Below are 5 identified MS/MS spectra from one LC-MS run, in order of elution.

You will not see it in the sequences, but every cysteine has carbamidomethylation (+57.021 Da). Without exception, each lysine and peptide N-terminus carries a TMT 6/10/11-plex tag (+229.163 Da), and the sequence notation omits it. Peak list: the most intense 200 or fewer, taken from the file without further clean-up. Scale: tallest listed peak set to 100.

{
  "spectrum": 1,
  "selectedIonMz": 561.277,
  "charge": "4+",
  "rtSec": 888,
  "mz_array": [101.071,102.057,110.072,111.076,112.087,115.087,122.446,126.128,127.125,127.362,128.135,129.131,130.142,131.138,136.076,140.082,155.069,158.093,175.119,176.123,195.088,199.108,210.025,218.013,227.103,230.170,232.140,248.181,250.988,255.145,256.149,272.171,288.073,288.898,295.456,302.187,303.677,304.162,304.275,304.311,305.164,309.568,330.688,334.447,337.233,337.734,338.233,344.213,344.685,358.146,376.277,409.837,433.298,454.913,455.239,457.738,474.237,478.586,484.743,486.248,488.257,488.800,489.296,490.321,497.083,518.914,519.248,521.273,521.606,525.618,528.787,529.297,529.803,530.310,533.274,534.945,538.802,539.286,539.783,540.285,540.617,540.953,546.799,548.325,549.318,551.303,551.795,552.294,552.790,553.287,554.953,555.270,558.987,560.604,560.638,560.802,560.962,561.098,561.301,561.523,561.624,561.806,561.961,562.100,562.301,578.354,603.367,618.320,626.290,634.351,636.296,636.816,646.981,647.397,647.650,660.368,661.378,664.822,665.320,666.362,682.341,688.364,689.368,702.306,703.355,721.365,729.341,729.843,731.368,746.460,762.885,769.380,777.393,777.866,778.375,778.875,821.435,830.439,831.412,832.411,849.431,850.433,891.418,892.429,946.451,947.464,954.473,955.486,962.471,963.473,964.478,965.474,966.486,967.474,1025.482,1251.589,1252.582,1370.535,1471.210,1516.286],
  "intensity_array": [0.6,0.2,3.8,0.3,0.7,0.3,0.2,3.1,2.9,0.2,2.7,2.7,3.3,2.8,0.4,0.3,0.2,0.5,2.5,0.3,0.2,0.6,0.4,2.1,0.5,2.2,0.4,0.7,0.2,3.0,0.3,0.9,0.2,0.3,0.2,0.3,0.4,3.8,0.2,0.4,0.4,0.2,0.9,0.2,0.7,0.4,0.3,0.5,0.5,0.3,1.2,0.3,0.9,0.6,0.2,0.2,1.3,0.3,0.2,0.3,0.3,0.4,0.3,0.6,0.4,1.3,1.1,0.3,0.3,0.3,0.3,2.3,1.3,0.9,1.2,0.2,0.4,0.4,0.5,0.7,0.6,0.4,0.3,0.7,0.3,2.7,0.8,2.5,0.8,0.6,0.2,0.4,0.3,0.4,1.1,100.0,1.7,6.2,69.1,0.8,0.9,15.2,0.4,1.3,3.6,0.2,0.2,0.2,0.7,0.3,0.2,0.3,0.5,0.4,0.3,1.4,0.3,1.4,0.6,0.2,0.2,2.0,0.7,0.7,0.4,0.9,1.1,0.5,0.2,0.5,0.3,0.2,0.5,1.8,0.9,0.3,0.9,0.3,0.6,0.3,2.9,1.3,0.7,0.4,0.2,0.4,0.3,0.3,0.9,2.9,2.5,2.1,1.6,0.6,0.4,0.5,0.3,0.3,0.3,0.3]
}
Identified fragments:
102.057 → imm E
110.072 → imm H
111.076 → imm H 13C
112.087 → imm R-NH3
126.128 → tag reporter
127.125 → tag reporter
128.135 → tag reporter
129.131 → tag reporter
130.142 → tag reporter
131.138 → tag reporter
136.076 → imm Y
158.093 → y1-NH3
175.119 → y1
176.123 → y1 13C
230.170 → cleaved tag
304.162 → y2
305.164 → y2 13C
344.685 → b4^2+
457.738 → b6^2+
486.248 → b7^2+
518.914 → y13^3+
519.248 → y13^3+ 13C
530.310 → internal YLRP
551.303 → b3
636.296 → b9^2+
646.981 → b15^3+
660.368 → a4
664.822 → y11^2+
665.320 → y11^2+ 13C
688.364 → b4
689.368 → b4 13C
702.306 → y6
729.341 → y12^2+
729.843 → y12^2+ 13C
777.866 → y13^2+
778.375 → y13^2+ 13C
778.875 → y13^2+ 13C2
954.473 → y8-NH3
1025.482 → b16-H2O^2+
Possible peptides:
1. TYGHPEGHYLRPGEDER [99%]
Mods: only the fixed ones | Cleavages seen: 9 of 16

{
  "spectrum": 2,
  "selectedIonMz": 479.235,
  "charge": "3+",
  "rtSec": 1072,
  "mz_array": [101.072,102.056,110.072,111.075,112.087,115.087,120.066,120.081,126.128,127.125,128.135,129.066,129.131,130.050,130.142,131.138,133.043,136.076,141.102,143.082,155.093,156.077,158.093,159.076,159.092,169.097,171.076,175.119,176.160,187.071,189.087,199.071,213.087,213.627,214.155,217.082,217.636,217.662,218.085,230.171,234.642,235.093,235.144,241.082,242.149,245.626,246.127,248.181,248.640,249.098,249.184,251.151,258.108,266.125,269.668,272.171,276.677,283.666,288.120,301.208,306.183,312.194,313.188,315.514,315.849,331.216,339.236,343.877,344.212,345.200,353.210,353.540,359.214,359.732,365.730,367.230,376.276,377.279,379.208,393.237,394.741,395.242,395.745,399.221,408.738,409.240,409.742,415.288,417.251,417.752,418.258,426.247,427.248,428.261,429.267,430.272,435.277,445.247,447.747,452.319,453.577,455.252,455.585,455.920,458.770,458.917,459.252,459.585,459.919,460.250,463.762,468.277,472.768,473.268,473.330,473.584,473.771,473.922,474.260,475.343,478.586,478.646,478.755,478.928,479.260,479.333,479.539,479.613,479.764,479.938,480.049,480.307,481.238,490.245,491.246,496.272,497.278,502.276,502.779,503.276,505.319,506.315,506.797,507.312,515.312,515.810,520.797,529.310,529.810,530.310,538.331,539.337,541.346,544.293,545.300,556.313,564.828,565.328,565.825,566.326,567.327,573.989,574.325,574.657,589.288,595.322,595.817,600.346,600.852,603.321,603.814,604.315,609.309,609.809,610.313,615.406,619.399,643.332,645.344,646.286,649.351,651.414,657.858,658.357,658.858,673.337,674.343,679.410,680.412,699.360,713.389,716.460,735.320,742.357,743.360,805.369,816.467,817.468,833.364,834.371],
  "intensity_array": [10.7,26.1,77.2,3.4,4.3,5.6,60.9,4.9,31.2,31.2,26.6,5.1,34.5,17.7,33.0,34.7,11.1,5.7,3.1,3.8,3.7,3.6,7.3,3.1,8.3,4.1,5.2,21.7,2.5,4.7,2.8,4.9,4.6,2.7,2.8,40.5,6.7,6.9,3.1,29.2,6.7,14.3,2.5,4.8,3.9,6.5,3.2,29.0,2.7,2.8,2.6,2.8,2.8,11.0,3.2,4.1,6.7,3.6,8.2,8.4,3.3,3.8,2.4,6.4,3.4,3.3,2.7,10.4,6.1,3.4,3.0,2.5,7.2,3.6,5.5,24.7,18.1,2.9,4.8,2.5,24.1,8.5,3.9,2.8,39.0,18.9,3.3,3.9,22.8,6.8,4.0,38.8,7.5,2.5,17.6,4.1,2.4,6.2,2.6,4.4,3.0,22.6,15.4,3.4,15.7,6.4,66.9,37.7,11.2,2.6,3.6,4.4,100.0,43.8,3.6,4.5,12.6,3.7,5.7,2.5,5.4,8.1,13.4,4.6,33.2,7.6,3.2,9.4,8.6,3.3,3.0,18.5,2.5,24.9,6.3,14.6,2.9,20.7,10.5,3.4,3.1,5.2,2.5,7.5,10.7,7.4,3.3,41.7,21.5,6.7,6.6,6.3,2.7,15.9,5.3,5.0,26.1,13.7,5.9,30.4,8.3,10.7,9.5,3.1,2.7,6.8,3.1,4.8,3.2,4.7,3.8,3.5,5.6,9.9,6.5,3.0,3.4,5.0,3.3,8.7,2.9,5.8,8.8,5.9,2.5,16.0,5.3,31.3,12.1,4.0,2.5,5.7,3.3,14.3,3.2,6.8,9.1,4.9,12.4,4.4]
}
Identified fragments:
101.072 → imm Q
102.056 → imm E
112.087 → imm R-NH3
126.128 → tag reporter
127.125 → tag reporter
128.135 → tag reporter
129.131 → tag reporter
130.142 → tag reporter
131.138 → tag reporter
133.043 → imm C(cam)
158.093 → y1-NH3
175.119 → y1
213.627 → y4-CH4SO^2+
230.171 → cleaved tag
245.626 → y4^2+
246.127 → y4^2+ 13C
301.208 → b1
426.247 → y4-CH4SO
427.248 → y4-CH4SO 13C
429.267 → b2
430.272 → b2 13C
490.245 → y4
491.246 → y4 13C
544.293 → b3
545.300 → b3 13C
645.344 → a4
673.337 → b4
674.343 → b4 13C
699.360 → y6-CH4SO
805.369 → a5
833.364 → b5
834.371 → b5 13C
Possible peptides:
1. AQDECLPAM[+15.9949]R [90%]
Mods: oxidation on M9 | Cleavages seen: 7 of 9 | Protein: Histidine-rich glycoprotein (Hrg, Q99PS8) | Organism: Rattus norvegicus

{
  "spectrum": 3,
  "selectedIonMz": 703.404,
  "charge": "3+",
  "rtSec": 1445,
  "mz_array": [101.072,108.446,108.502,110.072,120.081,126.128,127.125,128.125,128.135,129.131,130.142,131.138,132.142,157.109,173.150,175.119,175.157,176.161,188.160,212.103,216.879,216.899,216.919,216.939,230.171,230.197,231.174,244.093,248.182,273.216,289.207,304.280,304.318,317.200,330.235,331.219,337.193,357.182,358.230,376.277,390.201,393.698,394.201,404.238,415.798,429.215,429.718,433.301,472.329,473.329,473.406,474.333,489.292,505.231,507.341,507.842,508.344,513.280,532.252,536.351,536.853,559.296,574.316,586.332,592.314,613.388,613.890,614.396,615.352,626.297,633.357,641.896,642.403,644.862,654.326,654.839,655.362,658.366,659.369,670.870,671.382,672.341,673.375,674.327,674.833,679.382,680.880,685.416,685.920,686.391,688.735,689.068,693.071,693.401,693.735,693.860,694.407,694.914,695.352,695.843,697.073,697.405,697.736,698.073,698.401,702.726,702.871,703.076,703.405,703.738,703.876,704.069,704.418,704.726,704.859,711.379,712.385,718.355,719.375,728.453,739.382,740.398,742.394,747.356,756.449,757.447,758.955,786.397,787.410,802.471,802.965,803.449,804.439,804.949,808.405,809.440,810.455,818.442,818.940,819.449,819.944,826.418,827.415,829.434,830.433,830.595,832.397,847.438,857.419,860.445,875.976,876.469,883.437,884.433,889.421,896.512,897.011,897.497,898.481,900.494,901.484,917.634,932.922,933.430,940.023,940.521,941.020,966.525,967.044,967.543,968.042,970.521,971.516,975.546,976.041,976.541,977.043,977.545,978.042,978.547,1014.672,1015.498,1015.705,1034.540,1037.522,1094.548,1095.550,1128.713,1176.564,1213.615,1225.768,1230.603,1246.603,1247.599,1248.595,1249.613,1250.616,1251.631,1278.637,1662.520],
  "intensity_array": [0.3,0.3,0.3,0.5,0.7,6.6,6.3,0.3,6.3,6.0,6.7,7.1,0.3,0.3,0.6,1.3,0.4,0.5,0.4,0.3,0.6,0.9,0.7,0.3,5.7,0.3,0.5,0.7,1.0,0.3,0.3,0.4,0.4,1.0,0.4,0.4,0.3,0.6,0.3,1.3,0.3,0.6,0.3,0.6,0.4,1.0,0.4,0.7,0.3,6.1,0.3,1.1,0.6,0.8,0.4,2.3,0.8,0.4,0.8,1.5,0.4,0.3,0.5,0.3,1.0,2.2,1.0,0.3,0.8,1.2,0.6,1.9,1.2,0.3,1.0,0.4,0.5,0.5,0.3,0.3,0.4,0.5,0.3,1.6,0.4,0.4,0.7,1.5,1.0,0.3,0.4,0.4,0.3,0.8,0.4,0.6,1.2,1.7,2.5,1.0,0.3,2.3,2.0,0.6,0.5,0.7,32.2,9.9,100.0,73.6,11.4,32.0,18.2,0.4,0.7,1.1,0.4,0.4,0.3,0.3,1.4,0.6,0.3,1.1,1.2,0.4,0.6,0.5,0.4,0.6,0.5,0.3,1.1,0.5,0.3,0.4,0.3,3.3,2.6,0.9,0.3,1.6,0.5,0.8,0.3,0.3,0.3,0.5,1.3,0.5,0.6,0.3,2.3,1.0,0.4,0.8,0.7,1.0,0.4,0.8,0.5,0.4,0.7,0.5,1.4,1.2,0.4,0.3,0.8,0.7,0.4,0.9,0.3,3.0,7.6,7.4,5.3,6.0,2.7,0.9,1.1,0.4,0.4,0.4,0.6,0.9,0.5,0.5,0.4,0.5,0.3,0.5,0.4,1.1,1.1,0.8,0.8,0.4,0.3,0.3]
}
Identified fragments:
120.081 → imm F
126.128 → tag reporter
127.125 → tag reporter
128.125 → tag reporter
128.135 → tag reporter
129.131 → tag reporter
130.142 → tag reporter
131.138 → tag reporter
132.142 → tag reporter 13C
212.103 → internal GPG
230.171 → cleaved tag
231.174 → cleaved tag 13C
289.207 → a1
317.200 → b1
376.277 → y1
404.238 → b2
415.798 → y3^2+
473.329 → y2
474.333 → y2 13C
507.842 → y5^2+
508.344 → y5^2+ 13C
536.351 → y6^2+
536.853 → y6^2+ 13C
592.314 → b4
613.388 → y8^2+
613.890 → y8^2+ 13C
614.396 → y8^2+ 13C2
641.896 → y9^2+
642.403 → y9^2+ 13C
685.416 → y10^2+
685.920 → y10^2+ 13C
697.405 → parent-H2O^3+
697.736 → parent-H2O^3+ 13C
698.073 → parent-H2O^3+ 13C2
698.401 → parent-H2O^3+ 13C3
703.405 → parent^3+
703.738 → parent^3+ 13C
704.069 → parent^3+ 13C2
739.382 → b5
758.955 → y11^2+
802.471 → y12^2+
808.405 → b6-H2O
809.440 → b13-H2O^2+
818.442 → b13^2+
818.940 → b13^2+ 13C
819.449 → b13^2+ 13C2
819.944 → b13^2+ 13C3
826.418 → b6
827.415 → b6 13C
830.595 → y3
883.437 → b7
884.433 → b7 13C
896.512 → y14^2+
897.011 → y14^2+ 13C
917.634 → y4
1014.672 → y5
1037.522 → b9
1094.548 → b10
1095.550 → b10 13C
1128.713 → y7
1225.768 → y8
1250.616 → a12
1251.631 → a12 13C
1278.637 → b12
Possible peptides:
1. SSTSFSGPGGPSKPK [99%]
Mods: only the fixed ones | Cleavages seen: 14 of 14 | Protein: Tether containing UBX domain for GLUT4 (Aspscr1, A6HLH6) | Organism: Rattus norvegicus

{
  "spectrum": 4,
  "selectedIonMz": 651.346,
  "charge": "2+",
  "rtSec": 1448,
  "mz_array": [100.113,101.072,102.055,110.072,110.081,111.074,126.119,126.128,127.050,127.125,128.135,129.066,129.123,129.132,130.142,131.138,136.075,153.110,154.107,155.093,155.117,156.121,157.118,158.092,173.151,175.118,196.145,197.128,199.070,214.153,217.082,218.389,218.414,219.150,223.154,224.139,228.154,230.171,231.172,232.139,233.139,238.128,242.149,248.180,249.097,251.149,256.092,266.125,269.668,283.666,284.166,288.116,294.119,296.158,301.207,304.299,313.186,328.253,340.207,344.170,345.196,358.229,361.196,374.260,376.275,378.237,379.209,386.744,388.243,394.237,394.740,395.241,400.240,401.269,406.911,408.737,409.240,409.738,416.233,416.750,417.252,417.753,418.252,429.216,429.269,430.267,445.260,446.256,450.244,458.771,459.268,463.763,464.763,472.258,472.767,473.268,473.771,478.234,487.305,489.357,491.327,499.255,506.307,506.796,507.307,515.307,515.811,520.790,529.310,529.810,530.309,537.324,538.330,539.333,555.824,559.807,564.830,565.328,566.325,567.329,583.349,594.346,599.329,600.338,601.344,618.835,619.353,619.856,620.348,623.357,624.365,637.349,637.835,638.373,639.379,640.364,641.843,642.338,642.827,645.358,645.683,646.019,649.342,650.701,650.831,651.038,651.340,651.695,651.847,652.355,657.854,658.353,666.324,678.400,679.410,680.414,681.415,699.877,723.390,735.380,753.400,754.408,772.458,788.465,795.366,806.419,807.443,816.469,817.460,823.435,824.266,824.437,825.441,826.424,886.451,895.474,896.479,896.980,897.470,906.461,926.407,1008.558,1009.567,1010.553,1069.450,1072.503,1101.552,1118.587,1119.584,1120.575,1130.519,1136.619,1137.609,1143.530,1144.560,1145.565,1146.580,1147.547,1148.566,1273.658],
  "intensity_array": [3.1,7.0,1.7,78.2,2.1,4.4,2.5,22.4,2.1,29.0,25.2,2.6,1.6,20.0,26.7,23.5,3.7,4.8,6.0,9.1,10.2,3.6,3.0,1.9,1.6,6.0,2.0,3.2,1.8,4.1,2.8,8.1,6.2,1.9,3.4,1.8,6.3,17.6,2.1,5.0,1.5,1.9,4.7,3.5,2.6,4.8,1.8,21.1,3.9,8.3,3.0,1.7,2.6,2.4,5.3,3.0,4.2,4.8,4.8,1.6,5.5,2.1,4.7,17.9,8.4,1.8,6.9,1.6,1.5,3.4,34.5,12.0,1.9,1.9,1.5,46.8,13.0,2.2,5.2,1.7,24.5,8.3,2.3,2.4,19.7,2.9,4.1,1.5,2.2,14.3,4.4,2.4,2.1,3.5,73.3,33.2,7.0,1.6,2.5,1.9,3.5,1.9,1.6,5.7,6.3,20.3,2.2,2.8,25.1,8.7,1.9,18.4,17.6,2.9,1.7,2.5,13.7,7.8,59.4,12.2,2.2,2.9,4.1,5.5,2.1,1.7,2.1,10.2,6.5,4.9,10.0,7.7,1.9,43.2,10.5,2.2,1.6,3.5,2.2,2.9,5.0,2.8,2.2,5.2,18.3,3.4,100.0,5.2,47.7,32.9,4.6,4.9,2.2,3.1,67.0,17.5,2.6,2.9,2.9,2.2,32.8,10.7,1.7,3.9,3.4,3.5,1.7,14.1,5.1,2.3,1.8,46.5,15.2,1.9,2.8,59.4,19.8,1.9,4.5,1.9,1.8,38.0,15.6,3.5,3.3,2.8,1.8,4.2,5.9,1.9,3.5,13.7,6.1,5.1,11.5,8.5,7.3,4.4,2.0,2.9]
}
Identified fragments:
102.055 → imm E
126.119 → tag reporter
126.128 → tag reporter
127.125 → tag reporter
128.135 → tag reporter
129.132 → tag reporter
130.142 → tag reporter
131.138 → tag reporter
136.075 → imm Y
230.171 → cleaved tag
345.196 → b1
376.275 → y1
388.243 → a2
416.233 → b2
642.338 → parent-H2O^2+
642.827 → parent-NH3^2+
651.340 → parent^2+
651.847 → parent^2+ 13C
652.355 → parent^2+ 13C2
666.324 → b4
723.390 → y4
795.366 → b5
886.451 → y5
926.407 → b6
Possible peptides:
1. DAYSEMK [90%]
Mods: only the fixed ones | Cleavages seen: 6 of 6 | Protein: Novel acetylcholine receptor chaperone (Tmem35a, Q6JAM9) | Organism: Rattus norvegicus

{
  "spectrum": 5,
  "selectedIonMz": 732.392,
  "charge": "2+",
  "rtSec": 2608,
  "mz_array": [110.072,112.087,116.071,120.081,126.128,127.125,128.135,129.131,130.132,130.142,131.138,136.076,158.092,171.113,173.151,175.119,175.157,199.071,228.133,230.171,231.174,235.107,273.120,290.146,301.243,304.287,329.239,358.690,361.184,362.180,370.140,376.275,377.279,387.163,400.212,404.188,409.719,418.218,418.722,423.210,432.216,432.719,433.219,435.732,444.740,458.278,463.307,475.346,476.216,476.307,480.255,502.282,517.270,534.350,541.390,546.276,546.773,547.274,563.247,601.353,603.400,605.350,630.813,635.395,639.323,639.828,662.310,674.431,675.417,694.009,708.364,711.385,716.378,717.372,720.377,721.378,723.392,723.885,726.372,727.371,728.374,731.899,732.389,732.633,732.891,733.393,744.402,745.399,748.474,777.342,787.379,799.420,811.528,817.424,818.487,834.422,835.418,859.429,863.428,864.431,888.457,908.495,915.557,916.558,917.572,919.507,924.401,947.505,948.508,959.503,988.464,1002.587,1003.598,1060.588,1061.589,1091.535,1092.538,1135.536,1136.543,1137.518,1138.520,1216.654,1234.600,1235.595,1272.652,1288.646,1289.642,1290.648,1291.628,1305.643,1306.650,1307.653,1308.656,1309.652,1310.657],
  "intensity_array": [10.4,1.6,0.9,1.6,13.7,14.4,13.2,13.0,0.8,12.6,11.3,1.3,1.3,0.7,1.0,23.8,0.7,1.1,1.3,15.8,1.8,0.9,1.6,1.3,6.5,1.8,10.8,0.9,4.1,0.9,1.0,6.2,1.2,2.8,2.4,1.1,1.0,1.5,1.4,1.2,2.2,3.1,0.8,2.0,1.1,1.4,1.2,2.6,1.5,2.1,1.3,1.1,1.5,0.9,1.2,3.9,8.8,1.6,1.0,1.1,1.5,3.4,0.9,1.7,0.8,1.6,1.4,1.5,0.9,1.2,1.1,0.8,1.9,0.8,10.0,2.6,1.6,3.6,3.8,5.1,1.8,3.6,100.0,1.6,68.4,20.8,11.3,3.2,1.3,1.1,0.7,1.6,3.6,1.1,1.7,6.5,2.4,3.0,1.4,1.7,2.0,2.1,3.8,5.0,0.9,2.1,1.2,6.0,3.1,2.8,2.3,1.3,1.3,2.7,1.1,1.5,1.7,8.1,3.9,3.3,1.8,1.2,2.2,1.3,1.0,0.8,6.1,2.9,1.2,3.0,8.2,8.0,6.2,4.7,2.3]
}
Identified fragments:
112.087 → imm R-NH3
120.081 → imm F
126.128 → tag reporter
127.125 → tag reporter
128.135 → tag reporter
129.131 → tag reporter
130.132 → tag reporter
130.142 → tag reporter
131.138 → tag reporter
158.092 → y1-NH3
175.119 → y1
228.133 → internal NL
230.171 → cleaved tag
231.174 → cleaved tag 13C
273.120 → y2-NH3
290.146 → y2
301.243 → a1
329.239 → b1
387.163 → y3-NH3
404.188 → y3
476.307 → b2
517.270 → y4
605.350 → b3
720.377 → b4
721.378 → b4 13C
723.392 → parent-H2O^2+
727.371 → y6-NH3
728.374 → y6-NH3 13C
732.389 → parent^2+
732.891 → parent^2+ 13C
733.393 → parent^2+ 13C2
744.402 → y6
745.399 → y6 13C
834.422 → b5
835.418 → b5 13C
859.429 → y7
919.507 → a6
947.505 → b6
948.508 → b6 13C
988.464 → y8
1060.588 → b7
1061.589 → b7 13C
1135.536 → y9
1136.543 → y9 13C
Possible peptides:
1. VFEDNLLNDR [99%]
Mods: only the fixed ones | Cleavages seen: 9 of 9

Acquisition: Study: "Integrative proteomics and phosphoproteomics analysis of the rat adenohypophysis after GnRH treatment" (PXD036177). Sample from Rattus norvegicus. The sample: material: adenohypophysis; multiplexed conditions: negative control and GnRH (gonadorelin) treated. The proteins had been digested by trypsin. The spectra come from Q Exactive HF, and fragmentation was by HCD.